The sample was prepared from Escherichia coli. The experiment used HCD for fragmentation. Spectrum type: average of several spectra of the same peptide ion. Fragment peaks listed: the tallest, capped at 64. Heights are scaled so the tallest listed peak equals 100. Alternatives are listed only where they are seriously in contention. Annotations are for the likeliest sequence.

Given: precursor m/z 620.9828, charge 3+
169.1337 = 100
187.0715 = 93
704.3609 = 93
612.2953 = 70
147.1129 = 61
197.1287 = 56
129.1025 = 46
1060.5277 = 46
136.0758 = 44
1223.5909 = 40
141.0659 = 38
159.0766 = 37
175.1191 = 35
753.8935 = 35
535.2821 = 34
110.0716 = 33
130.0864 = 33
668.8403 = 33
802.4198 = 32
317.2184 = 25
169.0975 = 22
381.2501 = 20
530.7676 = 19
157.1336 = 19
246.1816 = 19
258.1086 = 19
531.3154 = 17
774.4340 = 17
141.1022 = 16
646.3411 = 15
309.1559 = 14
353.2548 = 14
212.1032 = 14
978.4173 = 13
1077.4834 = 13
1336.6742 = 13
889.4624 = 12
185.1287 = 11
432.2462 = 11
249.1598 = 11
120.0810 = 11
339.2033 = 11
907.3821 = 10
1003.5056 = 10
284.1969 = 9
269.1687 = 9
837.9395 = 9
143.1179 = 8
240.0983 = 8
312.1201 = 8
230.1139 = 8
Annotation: y1 +K 147.1129, y2 +V 246.1816, y3 +A 317.2184, y4 +D 432.2462, y5 +V 531.3154, y6 +D 646.3411, y7 +K 774.4340, y8 +D 889.4624, y9 +N 1003.5056, y10 +G 1060.5277, y10++ 530.7676, y11 +Y 1223.5909, y11++ 612.2953, y12 +L 1336.6742, y12++ 668.8403, y13++ +A 704.3609, y14++ +V 753.8935, y15++ +P 802.4198, y15+++ 535.2821, y16++ +A 837.9395, b2 +AD 187.0715, b3 +A 258.1086, y1-H2O 129.1025, y1-NH3 130.0864, b3-H2O 240.0983, a2 159.0766, a3 230.1139, int. AP-CO 141.1022, int. AL-CO 157.1336, int. AP 169.0975, int. PV-CO 169.1337, int. AL 185.1287, int. PV 197.1287, int. VAL 284.1969, int. APVA 339.2033, int. PVAL 381.2501, imm(Y) 136.0758
Peptide call: ADAPVALYGNDKDVDAVK, probability 0.99
Elemental formula: C81H129N21O29
Share of listed intensity explained: 83%
Bond coverage: 16 of 17
Order not shown by the fragments: A1-D2